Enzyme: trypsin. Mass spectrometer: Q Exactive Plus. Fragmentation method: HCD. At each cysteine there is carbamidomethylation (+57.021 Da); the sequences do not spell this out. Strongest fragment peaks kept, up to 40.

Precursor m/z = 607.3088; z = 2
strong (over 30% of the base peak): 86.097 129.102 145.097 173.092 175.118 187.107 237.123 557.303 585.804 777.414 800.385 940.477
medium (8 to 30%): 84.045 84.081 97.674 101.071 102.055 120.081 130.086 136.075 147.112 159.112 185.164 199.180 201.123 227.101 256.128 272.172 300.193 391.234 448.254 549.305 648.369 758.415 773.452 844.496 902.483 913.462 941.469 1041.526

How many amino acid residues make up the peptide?
The peptide has 11 residues.

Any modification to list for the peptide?
Modifications to report: none.

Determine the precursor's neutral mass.
Computed: 1212.603 Da. Method: (m/z − 1.00728) × 2.

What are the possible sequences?
TATYEVTGPFK 0.99

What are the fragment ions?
{"84.045": "imm(E-H2O)", "84.081": "imm(K-NH3)", "102.055": "imm(E)", "120.081": "imm(F)", "129.102": "y1-H2O", "130.086": "y1-NH3", "136.075": "imm(Y)", "145.097": "a2", "147.112": "y1", "173.092": "b2", "256.128": "b3-H2O", "391.234": "y3", "448.254": "y4", "549.305": "y5", "648.369": "y6", "777.414": "y7", "940.477": "y8", "1041.526": "y9"}